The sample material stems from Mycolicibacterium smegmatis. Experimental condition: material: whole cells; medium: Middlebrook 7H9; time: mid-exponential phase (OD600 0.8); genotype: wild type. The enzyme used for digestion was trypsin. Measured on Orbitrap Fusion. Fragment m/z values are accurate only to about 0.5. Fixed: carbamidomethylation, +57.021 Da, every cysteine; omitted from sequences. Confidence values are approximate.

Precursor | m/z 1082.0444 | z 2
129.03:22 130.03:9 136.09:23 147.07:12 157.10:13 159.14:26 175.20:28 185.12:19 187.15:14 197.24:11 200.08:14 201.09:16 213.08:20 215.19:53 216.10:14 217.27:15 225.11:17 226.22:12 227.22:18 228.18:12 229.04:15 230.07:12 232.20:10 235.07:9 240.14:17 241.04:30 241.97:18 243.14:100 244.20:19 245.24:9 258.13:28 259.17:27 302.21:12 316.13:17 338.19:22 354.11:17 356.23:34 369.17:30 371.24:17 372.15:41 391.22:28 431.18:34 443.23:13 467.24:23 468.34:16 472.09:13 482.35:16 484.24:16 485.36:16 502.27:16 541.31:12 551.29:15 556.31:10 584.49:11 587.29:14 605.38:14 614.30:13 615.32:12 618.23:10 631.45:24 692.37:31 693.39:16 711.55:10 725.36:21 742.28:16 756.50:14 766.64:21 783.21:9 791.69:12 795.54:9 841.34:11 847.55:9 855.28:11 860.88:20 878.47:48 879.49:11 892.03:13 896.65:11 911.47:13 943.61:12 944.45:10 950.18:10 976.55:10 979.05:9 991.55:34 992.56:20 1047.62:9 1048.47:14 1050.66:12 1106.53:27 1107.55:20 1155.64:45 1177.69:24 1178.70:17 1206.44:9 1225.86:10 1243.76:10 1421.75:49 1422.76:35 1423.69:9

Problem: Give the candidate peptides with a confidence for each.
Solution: ELLEEQPFADISVSTISER
Est. probability: 99%
Not ruled out: -

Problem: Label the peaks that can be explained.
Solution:
157.10  y1-H2O
175.20  y1
215.19  a2
225.11  b2-H2O
243.14  b2
338.19  b3-H2O
356.23  b3
391.22  y3
467.24  b4-H2O
485.36  b4
587.29  y5-H2O
605.38  y5
614.30  b5
692.37  y6
693.39  y6 M+1
711.55  y13++
725.36  b6-NH3
742.28  b6
878.47  y8
879.49  y8 M+1
991.55  y9
992.56  y9 M+1
1106.53  y10
1107.55  y10 M+1
1177.69  y11
1178.70  y11 M+1
1421.75  y13
1422.76  y13 M+1

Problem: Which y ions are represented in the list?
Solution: y1, y3, y5, y6, y8, y9, y10, y11 and y13.

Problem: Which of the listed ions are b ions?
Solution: b2, b3, b4, b5 and b6.

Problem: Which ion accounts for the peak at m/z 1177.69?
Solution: The annotation at m/z 1177.69 is y11, which stands for the last 11 residues (ADISVSTISER), charge 1+.

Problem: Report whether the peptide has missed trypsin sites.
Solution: Zero.